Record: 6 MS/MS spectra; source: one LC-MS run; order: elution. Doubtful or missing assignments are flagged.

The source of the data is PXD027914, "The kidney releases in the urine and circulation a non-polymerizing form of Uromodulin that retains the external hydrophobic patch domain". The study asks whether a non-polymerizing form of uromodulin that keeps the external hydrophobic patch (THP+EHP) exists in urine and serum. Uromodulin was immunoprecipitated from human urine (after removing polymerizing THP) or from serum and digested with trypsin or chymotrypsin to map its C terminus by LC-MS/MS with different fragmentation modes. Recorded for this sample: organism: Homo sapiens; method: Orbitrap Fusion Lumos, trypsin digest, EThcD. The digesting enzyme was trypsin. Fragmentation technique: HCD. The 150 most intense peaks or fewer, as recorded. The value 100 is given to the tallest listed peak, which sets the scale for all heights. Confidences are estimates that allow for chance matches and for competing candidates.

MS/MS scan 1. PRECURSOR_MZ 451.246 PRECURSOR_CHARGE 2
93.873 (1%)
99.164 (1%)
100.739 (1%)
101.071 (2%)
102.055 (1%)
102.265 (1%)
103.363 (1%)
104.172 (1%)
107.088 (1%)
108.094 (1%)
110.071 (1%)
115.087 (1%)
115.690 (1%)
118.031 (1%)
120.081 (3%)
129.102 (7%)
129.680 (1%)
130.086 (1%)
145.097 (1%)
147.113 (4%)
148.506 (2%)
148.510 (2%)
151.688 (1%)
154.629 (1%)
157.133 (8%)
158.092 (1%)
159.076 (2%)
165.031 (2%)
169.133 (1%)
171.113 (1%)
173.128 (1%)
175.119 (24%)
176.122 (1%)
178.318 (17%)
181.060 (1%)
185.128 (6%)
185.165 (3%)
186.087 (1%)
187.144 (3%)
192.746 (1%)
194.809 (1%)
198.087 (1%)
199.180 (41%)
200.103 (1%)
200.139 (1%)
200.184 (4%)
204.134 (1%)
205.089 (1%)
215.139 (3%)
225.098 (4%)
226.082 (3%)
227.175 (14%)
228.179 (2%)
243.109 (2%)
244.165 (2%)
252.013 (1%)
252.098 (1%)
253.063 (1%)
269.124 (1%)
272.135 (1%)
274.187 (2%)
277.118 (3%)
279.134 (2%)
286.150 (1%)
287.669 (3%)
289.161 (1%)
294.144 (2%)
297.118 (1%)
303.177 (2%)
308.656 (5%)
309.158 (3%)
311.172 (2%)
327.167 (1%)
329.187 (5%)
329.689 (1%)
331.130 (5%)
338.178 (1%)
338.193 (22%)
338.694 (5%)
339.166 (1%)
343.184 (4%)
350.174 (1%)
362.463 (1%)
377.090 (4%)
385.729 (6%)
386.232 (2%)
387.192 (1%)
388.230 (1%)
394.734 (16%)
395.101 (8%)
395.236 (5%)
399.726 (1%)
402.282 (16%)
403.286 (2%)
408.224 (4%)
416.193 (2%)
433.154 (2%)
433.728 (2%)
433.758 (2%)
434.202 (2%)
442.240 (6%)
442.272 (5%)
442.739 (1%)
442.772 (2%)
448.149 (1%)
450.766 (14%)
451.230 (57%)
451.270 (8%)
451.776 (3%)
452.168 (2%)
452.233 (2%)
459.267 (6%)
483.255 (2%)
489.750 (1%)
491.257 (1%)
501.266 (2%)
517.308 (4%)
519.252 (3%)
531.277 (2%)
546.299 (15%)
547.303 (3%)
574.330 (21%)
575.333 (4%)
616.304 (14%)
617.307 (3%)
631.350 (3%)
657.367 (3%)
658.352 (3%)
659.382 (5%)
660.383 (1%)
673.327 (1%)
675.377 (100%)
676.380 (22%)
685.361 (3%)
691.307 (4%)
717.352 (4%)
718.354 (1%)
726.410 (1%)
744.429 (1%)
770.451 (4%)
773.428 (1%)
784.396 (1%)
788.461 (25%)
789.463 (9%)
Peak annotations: y1 (175.119), y2 (289.161), y3 (388.230), y4 (459.267), y5 (546.299), y6 (659.382), y7 (773.428), b2 (243.109), y1-NH3 (158.092), y2-NH3 (272.135), b2-H2O (225.098), b2-NH3 (226.082), b3-H2O (338.178), b3-NH3 (339.166), a1 (101.071), precursor-H2O++ (442.240), y1 isotope (176.122), precursor-H2O++ isotope (442.739), y5 isotope (547.303), y6 isotope (660.383)
Call: QNISAVNR
Match probability: 90%
Monoisotopic mass: 900.4777 Da
Intensity explained: 11%
Backbone bonds with an ion: 7 of 7

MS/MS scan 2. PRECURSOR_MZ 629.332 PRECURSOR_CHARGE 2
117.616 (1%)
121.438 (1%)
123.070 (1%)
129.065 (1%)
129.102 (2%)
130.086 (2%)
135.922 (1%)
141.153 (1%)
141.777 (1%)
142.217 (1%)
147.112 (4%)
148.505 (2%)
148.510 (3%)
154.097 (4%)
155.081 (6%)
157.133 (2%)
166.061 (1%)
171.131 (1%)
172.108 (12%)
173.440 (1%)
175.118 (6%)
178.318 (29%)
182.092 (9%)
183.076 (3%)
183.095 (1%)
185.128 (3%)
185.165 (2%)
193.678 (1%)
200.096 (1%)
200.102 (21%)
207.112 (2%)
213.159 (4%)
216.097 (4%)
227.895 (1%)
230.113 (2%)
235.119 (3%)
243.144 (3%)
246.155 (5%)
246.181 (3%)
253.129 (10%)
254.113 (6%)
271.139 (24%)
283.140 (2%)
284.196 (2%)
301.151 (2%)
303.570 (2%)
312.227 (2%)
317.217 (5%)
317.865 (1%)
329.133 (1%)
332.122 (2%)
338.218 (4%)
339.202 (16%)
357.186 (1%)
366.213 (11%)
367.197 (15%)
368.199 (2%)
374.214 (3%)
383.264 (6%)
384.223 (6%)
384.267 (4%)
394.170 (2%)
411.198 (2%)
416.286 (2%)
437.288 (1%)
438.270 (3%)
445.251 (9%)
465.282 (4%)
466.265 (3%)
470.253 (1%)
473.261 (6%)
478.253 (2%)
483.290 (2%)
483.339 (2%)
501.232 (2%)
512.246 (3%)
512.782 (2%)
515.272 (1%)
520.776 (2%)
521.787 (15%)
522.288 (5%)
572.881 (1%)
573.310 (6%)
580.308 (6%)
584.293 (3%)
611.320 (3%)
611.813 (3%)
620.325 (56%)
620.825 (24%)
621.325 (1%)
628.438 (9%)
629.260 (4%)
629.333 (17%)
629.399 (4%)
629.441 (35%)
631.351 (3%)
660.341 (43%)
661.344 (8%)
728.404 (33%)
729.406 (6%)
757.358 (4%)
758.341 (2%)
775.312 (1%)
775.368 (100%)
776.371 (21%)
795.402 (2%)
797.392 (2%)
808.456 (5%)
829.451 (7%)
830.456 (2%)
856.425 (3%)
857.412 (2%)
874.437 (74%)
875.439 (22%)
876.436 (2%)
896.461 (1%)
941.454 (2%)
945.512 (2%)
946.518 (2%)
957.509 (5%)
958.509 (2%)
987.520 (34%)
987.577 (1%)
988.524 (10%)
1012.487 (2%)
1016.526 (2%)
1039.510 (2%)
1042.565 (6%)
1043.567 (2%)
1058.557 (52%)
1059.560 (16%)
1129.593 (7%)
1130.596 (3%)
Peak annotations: y1 (175.118), y2 (246.155), y3 (374.214), y4 (445.251), y5 (573.310), y6 (660.341), y7 (775.368), y8 (874.437), y9 (987.520), y10 (1058.557), y11 (1129.593), b2 (200.102), b3 (271.139), b4 (384.223), b5 (483.290), y3-NH3 (357.186), y7-H2O (757.358), y7-NH3 (758.341), y8-H2O (856.425), y8-NH3 (857.412), y10-H2O++ (520.776), b2-H2O (182.092), b2-NH3 (183.076), b3-H2O (253.129), b3-NH3 (254.113), b4-H2O (366.213), b4-NH3 (367.197), b5-H2O (465.282), b5-NH3 (466.265), b6-H2O (580.308), b8-H2O (795.402), a2 (172.108), a3 (243.144), precursor-H2O++ (620.325), precursor++ (629.333), AL-CO internal (157.133), AL internal (185.128), LV-CO internal (185.165), LV internal (213.159), SQ internal (216.097), ALV internal (284.196), b2-H2O isotope (183.095), b4-NH3 isotope (368.199), precursor-H2O++ isotope (620.825), precursor-H2O++ 2nd isotope (621.325), y6 isotope (661.344), y7 isotope (776.371), y8 isotope (875.439), y8 2nd isotope (876.436), y9 isotope (988.524), y10 isotope (1059.560), y11 isotope (1130.596)
Call: QAALVDSQAQAR
Match probability: 99%
Monoisotopic mass: 1256.6473 Da
Intensity explained: 68%
Backbone bonds with an ion: 11 of 11

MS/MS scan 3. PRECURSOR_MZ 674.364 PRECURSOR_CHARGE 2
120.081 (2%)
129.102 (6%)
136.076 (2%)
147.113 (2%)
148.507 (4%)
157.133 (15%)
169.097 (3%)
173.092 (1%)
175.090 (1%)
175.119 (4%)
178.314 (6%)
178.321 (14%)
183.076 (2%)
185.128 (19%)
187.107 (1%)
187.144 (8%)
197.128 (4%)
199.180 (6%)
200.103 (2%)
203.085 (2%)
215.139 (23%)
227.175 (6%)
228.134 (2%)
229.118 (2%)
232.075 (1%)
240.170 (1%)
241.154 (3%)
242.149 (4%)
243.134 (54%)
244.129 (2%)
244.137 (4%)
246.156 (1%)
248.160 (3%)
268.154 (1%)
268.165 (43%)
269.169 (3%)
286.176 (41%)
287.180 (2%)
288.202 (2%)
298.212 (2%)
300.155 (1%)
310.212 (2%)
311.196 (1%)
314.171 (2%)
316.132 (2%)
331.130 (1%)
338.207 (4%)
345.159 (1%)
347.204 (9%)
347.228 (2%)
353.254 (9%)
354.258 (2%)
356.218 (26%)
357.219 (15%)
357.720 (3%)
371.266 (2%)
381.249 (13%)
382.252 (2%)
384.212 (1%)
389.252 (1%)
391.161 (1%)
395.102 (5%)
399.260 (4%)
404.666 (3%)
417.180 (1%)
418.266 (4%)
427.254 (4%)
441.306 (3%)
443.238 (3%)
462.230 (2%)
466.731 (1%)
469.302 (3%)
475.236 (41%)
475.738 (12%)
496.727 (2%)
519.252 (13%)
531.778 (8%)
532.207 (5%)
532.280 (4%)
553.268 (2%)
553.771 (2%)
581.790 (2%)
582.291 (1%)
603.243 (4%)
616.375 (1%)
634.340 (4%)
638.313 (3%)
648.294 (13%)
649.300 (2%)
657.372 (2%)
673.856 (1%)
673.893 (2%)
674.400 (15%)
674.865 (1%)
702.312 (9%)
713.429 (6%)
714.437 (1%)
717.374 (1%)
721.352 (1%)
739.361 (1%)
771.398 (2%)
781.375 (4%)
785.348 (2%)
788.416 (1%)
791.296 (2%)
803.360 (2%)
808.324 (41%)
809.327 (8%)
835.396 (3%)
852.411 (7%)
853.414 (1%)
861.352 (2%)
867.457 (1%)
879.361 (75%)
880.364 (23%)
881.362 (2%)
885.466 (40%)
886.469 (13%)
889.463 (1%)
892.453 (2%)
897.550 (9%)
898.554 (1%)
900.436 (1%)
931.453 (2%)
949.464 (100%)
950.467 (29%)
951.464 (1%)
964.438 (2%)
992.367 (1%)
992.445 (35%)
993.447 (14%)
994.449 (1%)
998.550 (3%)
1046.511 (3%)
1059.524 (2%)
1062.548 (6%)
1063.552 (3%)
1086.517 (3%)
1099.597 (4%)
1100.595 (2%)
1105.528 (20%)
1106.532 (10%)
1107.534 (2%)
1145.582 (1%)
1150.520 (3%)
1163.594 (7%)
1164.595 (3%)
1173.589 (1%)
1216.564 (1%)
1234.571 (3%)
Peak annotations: y1 (147.113), y2 (248.160), y3 (347.228), y4 (418.266), y6 (634.340), y7 (781.375), y8 (852.411), y9 (949.464), y9++ (475.236), y10 (1062.548), y10++ (531.778), y11 (1163.594), b2 (185.128), b3 (286.176), b4 (399.260), y1-H2O (129.102), y7-CH4SO (717.374), y8-CH4SO (788.416), y9-CH4SO (885.466), y9-H2O (931.453), y9-CH4SO++ (443.238), y10-CH4SO (998.550), y11-CH4SO (1099.597), y11-H2O (1145.582), b3-H2O (268.165), b4-H2O (381.249), a2 (157.133), a4 (371.266), PAM[Oxidation] internal (316.132), PAM[Oxidation]T internal (417.180), PAM[Oxidation]TD internal (532.207), PAM[Oxidation]TDA internal (603.243), b3-H2O isotope (269.169), b3 isotope (287.180), b4-H2O isotope (382.252), y9++ isotope (475.738), y10++ isotope (532.280), y8 isotope (853.414), y9-CH4SO isotope (886.469), y9 isotope (950.467), y9 2nd isotope (951.464), y10 isotope (1063.552), y11-CH4SO isotope (1100.595), y11 isotope (1164.595)
Call: ALTLPAM[Oxidation]TDAVTK
Match probability: 99%
Monoisotopic mass: 1346.7116 Da
Intensity explained: 43%
Backbone bonds with an ion: 10 of 12

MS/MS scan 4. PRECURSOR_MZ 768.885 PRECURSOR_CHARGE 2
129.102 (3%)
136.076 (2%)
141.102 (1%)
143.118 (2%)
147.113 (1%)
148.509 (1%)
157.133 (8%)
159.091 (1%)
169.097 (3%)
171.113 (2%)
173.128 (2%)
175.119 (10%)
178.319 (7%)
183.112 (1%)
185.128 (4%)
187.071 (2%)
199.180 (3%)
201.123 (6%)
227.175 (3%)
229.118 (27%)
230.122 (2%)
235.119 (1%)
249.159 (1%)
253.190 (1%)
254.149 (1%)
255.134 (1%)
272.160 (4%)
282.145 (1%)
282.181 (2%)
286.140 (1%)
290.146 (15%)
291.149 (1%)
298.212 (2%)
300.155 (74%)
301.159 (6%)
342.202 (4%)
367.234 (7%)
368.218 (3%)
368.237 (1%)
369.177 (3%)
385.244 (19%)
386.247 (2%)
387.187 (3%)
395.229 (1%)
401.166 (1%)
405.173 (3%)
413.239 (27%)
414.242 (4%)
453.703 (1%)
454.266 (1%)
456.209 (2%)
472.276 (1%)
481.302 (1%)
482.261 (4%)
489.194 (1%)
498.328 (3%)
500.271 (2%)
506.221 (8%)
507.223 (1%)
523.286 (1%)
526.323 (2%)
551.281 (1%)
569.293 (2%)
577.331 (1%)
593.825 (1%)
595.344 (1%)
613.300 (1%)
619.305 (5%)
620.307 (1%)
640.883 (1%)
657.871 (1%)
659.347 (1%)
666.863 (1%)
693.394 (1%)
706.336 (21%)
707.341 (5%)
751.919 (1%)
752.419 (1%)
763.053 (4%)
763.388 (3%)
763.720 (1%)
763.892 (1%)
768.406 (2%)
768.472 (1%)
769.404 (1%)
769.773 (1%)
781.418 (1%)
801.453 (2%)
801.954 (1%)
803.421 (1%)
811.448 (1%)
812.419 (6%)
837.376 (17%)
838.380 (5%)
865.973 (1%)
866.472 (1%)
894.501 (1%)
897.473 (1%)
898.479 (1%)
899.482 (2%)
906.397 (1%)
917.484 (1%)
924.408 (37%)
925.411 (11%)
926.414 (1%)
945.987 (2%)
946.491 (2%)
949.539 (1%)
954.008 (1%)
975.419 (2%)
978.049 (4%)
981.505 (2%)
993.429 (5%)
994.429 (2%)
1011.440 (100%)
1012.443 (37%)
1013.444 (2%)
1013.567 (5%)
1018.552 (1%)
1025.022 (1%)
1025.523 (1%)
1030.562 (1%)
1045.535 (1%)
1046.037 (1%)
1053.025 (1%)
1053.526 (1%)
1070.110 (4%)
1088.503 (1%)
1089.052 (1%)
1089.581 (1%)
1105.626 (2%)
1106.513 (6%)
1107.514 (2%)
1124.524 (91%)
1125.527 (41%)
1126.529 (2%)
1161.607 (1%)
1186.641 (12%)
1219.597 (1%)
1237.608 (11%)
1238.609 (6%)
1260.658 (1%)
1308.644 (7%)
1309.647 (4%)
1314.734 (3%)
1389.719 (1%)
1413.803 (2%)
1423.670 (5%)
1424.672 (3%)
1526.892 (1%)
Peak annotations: y1 (175.119), y2 (290.146), y3 (405.173), y4 (506.221), y5 (619.305), y6 (706.336), y7 (837.376), y8 (924.408), y9 (1011.440), y10 (1124.524), y11 (1237.608), y12 (1308.644), y13 (1423.670), b2 (229.118), b3 (300.155), b4 (413.239), b5 (526.323), y4-NH3 (489.194), y8-H2O (906.397), y8-H2O++ (453.703), y9-H2O (993.429), y10-H2O (1106.513), y11-H2O (1219.597), b3-H2O (282.145), b4-H2O (395.229), b6-H2O (595.344), a2 (201.123), a3 (272.160), a4 (385.244), a5 (498.328), AI-CO internal (157.133), AI internal (185.128), DA internal (187.071), IL-CO internal (199.180), IL internal (227.175), AIL internal (298.212), b2 isotope (230.122), y2 isotope (291.149), b3 isotope (301.159), a4 isotope (386.247), b4 isotope (414.242), y4 isotope (507.223), y5 isotope (620.307), y6 isotope (707.341), y7 isotope (838.380), y8 isotope (925.411), y8 2nd isotope (926.414), y9-H2O isotope (994.429), y9 isotope (1012.443), y9 2nd isotope (1013.444), y10-H2O isotope (1107.514), y10 isotope (1125.527), y10 2nd isotope (1126.529), y11 isotope (1238.609), y12 isotope (1309.647), y13 isotope (1424.672)
Call: IDAILSSMSITDDR
Match probability: 99%
Monoisotopic mass: 1535.7501 Da
Intensity explained: 79%
Backbone bonds with an ion: 13 of 13
Likely interfering peptide: VADDLGIPHEVMLSHAVFTGAK (3+, m/z 769.73): y1 (147.113), b2 (171.113), b3 (286.140), b4 (401.166), y5 (523.286), y7 (693.394), y9 (917.484), y10 (1030.562), y11 (1161.607), y13 (1389.719)

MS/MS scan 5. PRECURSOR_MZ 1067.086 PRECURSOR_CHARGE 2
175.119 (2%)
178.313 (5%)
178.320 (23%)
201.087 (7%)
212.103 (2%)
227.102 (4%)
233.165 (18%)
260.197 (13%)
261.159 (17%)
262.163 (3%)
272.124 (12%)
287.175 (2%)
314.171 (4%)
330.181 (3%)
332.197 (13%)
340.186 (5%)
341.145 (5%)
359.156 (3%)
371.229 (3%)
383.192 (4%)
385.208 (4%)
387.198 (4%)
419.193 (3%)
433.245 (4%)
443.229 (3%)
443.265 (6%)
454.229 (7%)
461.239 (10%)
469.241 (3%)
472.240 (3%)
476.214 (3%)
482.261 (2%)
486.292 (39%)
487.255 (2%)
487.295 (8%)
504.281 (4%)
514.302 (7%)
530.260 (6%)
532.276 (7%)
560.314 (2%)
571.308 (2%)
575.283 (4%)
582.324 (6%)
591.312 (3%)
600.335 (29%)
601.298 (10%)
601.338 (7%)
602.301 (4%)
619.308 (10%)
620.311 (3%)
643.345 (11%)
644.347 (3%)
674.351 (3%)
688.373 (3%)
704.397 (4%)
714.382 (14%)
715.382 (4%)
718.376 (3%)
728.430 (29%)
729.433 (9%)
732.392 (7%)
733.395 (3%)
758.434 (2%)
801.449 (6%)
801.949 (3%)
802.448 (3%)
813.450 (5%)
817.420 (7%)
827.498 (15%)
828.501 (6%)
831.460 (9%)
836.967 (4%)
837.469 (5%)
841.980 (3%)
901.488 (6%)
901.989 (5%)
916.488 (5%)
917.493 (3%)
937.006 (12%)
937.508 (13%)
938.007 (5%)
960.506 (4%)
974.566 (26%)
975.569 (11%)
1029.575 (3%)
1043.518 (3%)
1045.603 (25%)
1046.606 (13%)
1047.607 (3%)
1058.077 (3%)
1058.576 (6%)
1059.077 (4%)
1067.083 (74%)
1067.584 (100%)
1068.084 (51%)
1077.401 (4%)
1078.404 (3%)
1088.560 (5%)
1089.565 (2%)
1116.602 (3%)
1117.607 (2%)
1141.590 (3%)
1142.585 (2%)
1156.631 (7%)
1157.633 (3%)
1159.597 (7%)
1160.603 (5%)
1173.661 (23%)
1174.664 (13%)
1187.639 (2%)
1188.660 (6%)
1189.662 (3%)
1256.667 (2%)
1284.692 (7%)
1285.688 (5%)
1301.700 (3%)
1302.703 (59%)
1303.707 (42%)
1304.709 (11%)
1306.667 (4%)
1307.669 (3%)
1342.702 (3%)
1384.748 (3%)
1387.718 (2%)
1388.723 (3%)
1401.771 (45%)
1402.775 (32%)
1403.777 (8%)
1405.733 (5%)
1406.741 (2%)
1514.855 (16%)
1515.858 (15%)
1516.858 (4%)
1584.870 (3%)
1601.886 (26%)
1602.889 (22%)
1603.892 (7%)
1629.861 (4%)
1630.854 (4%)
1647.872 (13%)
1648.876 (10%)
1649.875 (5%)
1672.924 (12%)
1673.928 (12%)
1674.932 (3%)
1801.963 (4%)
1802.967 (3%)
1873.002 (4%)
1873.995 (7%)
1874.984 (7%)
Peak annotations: y2 (260.197), y4 (486.292), y5 (600.335), y6 (728.430), y7 (827.498), y8 (974.566), y9 (1045.603), y10 (1173.661), y11 (1302.703), y12 (1401.771), y13 (1514.855), y14 (1601.886), y14++ (801.449), y15 (1672.924), y15++ (836.967), y16 (1801.963), y16++ (901.488), y17 (1873.002), y17++ (937.006), b2 (261.159), b3 (332.197), b4 (461.239), b5 (532.276), b6 (619.308), b7 (732.392), b8 (831.460), b9 (960.506), b10 (1088.560), b11 (1159.597), b12 (1306.667), b13 (1405.733), b15 (1647.872), y3-H2O (371.229), y5-H2O (582.324), y9-H2O++ (514.302), y10-NH3 (1156.631), y11-H2O (1284.692), y11-NH3++ (643.345), y12-NH3 (1384.748), y14-NH3 (1584.870), b4-H2O (443.229), b6-H2O (601.298), b7-H2O (714.382), b8-H2O (813.450), b11-H2O (1141.590), b13-H2O (1387.718), b15-H2O (1629.861), b15-NH3 (1630.854), a2 (233.165), a4 (433.245), a5 (504.281), a6 (591.312), a7 (704.397), precursor-H2O++ (1058.077), precursor-NH3++ (1058.576), precursor++ (1067.083), AE internal (201.087), NP internal (212.103), PE internal (227.102), AEA internal (272.124), LAE internal (314.171), PEI internal (340.186), NPE internal (341.145), AEAS internal (359.156), LAEA internal (385.208), NPEI internal (454.229), KNPE internal (469.241), EQAF internal (476.214), b2 isotope (262.163), y4 isotope (487.295), y5 isotope (601.338), b6-H2O isotope (602.301), b6 isotope (620.311), b7-H2O isotope (715.382), y6 isotope (729.433), b7 isotope (733.395), y14++ isotope (801.949), y14++ 2nd isotope (802.448), y7 isotope (828.501), y15++ isotope (837.469), y16++ isotope (901.989), y17++ isotope (937.508), y17++ 2nd isotope (938.007), y8 isotope (975.569), y9 isotope (1046.606), y9 2nd isotope (1047.607), precursor-NH3++ isotope (1059.077), precursor++ isotope (1067.584), precursor++ 2nd isotope (1068.084), b10 isotope (1089.565), b11-H2O isotope (1142.585), y10-NH3 isotope (1157.633), b11 isotope (1160.603), y10 isotope (1174.664), y11-H2O isotope (1285.688), y11 isotope (1303.707), y11 2nd isotope (1304.709), b12 isotope (1307.669), b13-H2O isotope (1388.723), y12 isotope (1402.775), y12 2nd isotope (1403.777), b13 isotope (1406.741), y13 isotope (1515.858), y13 2nd isotope (1516.858), y14 isotope (1602.889), y14 2nd isotope (1603.892), b15 isotope (1648.876), b15 2nd isotope (1649.875), y15 isotope (1673.928), y15 2nd isotope (1674.932), y16 isotope (1802.967), y17 isotope (1873.995), y17 2nd isotope (1874.984)
Call: FLAEASLVEQAFVKNPEIK
Match probability: 99%
Monoisotopic mass: 2132.1518 Da
Intensity explained: 90%
Backbone bonds with an ion: 15 of 18

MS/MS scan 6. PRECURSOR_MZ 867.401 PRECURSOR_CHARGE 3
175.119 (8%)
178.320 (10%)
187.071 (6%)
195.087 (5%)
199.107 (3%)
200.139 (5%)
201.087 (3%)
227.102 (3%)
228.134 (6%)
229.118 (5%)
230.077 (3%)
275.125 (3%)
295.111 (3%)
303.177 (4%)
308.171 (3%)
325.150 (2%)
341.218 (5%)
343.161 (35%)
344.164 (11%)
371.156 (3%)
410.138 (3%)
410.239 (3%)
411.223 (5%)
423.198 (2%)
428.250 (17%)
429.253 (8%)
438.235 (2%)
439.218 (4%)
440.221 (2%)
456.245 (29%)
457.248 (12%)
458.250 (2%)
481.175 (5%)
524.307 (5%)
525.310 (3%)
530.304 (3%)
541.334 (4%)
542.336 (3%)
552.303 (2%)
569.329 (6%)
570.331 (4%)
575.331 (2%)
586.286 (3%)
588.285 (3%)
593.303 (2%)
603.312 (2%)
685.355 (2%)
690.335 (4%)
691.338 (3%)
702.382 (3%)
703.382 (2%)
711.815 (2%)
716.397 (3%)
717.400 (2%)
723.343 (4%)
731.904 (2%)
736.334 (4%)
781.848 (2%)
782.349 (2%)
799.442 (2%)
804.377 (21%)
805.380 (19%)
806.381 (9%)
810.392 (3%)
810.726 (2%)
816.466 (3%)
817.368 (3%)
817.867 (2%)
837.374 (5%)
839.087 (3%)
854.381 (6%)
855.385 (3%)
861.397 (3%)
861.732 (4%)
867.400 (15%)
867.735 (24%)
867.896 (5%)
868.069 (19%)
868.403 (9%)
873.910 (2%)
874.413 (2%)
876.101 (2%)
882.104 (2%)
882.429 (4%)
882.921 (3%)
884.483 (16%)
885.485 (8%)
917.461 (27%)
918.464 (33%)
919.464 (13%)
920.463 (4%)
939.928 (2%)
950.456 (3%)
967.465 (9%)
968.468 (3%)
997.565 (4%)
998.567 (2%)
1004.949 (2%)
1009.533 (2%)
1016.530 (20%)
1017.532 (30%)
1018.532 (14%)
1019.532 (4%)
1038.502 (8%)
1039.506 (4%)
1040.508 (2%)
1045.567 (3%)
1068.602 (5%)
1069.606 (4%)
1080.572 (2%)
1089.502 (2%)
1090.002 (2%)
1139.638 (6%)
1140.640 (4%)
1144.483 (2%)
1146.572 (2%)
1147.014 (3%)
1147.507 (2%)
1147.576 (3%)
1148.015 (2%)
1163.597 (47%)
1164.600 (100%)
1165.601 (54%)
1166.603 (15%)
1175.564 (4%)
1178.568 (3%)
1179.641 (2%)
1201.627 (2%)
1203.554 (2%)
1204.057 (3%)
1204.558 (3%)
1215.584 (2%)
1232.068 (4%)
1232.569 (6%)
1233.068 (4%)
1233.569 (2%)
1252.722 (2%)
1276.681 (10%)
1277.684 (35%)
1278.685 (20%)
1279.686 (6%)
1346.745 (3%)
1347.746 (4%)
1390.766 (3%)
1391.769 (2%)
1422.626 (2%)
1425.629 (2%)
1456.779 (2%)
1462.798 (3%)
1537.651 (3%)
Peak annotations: y1 (175.119), y6 (723.343), y7 (854.381), y8 (967.465), y9 (1038.502), y10 (1175.564), y10++ (588.285), y12 (1422.626), y12++ (711.815), y13 (1537.651), y16++ (939.928), y19++ (1089.502), y20++ (1147.014), y21++ (1203.554), y22++ (1232.068), b2 (195.087), b3 (308.171), b4 (423.198), b6 (593.303), b8 (837.374), b9 (950.456), b11 (1178.568), b13 (1425.629), b14++ (781.848), b15++ (817.368), b16++ (873.910), precursor-H2O+++ (861.397), precursor+++ (867.400), b14++ isotope (782.349), b15++ isotope (817.867), y7 isotope (855.385), precursor-H2O+++ isotope (861.732), precursor+++ isotope (867.735), precursor+++ 2nd isotope (868.069), precursor+++ 3rd isotope (868.403), b16++ isotope (874.413), y8 isotope (968.468), y9 isotope (1039.506), y9 2nd isotope (1040.508), y19++ isotope (1090.002), y20++ isotope (1147.507), y20++ 2nd isotope (1148.015), y21++ isotope (1204.057), y21++ 2nd isotope (1204.558), y22++ isotope (1232.569), y22++ 2nd isotope (1233.068), y22++ 3rd isotope (1233.569)
Call: HGIDAVEDLLDSC[Carbamidomethyl]HALMNYGVDR
Match probability: 80%
Alternatives: HGIDAVEDLIDSC[Carbamidomethyl]HALMNYGVDR, probability 10%
Likely interfering peptide: LDNLIFVINC[Carbamidomethyl]NLQR (2+, m/z 866.46): b2 (229.118), y2 (303.177), b3 (343.161), b4 (456.245), y4 (530.304), b5 (569.329), y5 (690.335), b6 (716.397), y6 (804.377), y7 (917.461), y8 (1016.530), y9 (1163.597), y10 (1276.681)